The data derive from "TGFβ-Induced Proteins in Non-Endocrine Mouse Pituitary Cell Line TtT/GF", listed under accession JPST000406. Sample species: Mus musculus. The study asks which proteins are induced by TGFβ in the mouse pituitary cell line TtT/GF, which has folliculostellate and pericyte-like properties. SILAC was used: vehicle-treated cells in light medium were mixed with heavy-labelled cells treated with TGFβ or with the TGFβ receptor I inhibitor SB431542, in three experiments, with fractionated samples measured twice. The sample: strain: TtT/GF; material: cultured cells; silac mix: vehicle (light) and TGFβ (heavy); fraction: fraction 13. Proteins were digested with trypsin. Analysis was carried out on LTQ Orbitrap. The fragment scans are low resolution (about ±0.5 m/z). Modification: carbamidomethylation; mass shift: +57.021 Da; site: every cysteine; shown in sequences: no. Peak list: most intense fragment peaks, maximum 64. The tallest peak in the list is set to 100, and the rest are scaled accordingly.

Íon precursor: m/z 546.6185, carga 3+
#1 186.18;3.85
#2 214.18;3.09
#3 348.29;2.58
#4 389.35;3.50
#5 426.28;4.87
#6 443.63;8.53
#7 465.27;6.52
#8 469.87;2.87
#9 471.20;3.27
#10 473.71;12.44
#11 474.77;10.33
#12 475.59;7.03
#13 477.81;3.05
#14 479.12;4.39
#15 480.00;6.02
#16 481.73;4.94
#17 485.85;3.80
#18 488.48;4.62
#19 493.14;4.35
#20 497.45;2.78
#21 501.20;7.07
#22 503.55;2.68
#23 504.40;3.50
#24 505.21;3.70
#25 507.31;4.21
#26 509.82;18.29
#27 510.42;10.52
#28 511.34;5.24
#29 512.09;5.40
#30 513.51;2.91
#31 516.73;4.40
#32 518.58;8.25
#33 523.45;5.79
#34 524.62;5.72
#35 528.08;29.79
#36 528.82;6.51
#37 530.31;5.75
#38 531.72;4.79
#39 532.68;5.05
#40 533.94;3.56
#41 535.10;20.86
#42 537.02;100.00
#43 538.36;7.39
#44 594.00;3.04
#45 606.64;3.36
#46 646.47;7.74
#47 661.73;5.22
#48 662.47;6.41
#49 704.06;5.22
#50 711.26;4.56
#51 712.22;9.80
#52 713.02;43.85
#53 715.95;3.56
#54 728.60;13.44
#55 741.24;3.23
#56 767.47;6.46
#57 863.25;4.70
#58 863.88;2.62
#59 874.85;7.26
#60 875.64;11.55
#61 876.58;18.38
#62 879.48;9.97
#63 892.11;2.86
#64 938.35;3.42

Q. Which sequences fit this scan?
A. NVTHIDQALQEAHR[+6.0201]
How sure: very strong
Competing matches: none

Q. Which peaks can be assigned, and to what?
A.
mz,ion
214.18,b2
389.35,y3
480.00,y8(2+)
518.58,y4
537.02,y9(2+)
594.00,y10(2+)
646.47,y5
713.02,y12(2+)
879.48,b8

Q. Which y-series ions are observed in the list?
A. y3, y4, y5, y8, y9, y10 and y12.